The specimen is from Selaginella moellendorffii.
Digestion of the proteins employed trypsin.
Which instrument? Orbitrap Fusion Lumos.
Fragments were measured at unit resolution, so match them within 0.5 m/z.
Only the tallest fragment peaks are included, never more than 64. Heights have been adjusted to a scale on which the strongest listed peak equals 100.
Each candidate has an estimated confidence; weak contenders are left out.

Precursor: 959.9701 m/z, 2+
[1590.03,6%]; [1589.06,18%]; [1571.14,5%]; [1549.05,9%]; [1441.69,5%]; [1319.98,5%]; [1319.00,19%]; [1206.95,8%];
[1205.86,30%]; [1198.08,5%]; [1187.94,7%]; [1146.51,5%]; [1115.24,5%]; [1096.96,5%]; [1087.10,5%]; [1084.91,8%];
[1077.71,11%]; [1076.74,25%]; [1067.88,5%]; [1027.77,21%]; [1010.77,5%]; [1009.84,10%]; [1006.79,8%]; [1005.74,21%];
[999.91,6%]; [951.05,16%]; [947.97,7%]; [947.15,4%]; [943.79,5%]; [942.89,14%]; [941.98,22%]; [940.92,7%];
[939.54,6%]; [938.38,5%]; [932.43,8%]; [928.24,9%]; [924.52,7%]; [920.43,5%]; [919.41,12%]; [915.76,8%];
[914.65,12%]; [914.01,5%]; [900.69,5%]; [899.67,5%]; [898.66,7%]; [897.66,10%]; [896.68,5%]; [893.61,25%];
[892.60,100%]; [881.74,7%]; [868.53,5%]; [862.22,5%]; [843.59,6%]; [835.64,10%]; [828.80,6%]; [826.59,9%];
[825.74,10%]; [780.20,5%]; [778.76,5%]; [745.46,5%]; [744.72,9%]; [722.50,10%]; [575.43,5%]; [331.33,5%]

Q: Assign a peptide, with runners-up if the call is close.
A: QEITELEALGLM(ox)DEPSK (99%)

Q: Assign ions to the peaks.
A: y8 = 892.60; y11 = 1205.86; y10 = 1076.74; y8 13C = 893.61; y9 = 1005.74; b9 = 1027.77; y12 = 1319.00; b14 = 1589.06; precursor-H2O 2+ = 951.05; b8 = 914.65; y10 13C = 1077.71; y7 = 835.64; b8-NH3 = 897.66; y6 = 722.50; b7-H2O = 825.74; b9-H2O = 1009.84; y14 = 1549.05; y11 13C = 1206.95; b8 13C = 915.76; y9 13C = 1006.79; b10 = 1084.91; y11-H2O = 1187.94; b7 = 843.59; b14 13C = 1590.03; b8-H2O = 896.68; b10-NH3 = 1067.88; y12 13C = 1319.98; y5 = 575.43; y3 = 331.33